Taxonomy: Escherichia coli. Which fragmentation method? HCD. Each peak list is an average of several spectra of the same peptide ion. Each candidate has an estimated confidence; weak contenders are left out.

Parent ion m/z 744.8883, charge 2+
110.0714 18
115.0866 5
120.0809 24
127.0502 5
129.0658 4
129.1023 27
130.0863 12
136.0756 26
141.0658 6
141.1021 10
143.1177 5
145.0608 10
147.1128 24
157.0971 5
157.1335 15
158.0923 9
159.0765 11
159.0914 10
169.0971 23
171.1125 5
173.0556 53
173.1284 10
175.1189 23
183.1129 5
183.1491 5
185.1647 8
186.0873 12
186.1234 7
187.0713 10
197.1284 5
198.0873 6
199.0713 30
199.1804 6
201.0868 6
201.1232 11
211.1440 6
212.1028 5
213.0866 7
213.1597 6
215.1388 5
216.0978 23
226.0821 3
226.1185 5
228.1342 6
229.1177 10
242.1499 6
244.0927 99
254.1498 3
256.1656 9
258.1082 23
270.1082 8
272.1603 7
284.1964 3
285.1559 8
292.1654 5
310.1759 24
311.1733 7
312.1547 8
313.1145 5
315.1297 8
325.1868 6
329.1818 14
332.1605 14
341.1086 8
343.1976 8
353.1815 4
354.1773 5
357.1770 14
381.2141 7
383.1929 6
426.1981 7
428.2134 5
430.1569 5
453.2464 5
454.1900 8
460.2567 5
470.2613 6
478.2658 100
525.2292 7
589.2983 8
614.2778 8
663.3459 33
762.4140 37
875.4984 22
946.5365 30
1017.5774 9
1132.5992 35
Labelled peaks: {"y1": 147.11, "y2": 310.18, "y3": 381.21, "y4": 478.27, "y6": 663.35, "y7": 762.41, "y8": 875.50, "y9": 946.54, "y10": 1017.58, "y11": 1132.60, "b2": 173.06, "b3": 244.09, "b4": 357.18, "b7": 614.28, "y1-H2O": 129.10, "y1-NH3": 130.09, "y2-H2O": 292.17, "y4-H2O": 460.26, "y5-NH3": 589.30, "b3-H2O": 226.08, "b5-H2O": 454.19, "b6-H2O": 525.23, "a2": 145.06, "a3": 216.10, "a4": 329.18, "int GA": 129.07, "int PA-CO": 141.10, "int VG": 157.10, "int GQ-CO": 158.09, "int N(deam)A-CO": 159.08, "int PA": 169.10, "int IV-CO": 185.16, "int GQ": 186.09, "int N(deam)A": 187.07, "int LN(deam)-CO": 201.12, "int IV": 213.16, "int QP": 226.12, "int LN(deam)": 229.12, "int GAL": 242.15, "int AAI": 256.17, "int N(deam)AA": 258.11, "int AIV": 284.20, "int VGQ": 285.16, "int PAY": 332.16, "int GQPA": 354.18, "imm Y": 136.08, "y2 isotope": 311.17}
Candidate peptides:
  N(deam)GALN(deam)AAIVGQPAYK	very strong
Modifications: deamidation on N1 and deamidation on N5 | Elemental formula: C66H105N17O22 | Calculated monoisotopic mass: 1487.7620 Da | Share of listed intensity explained: 72% | Organism: Escherichia coli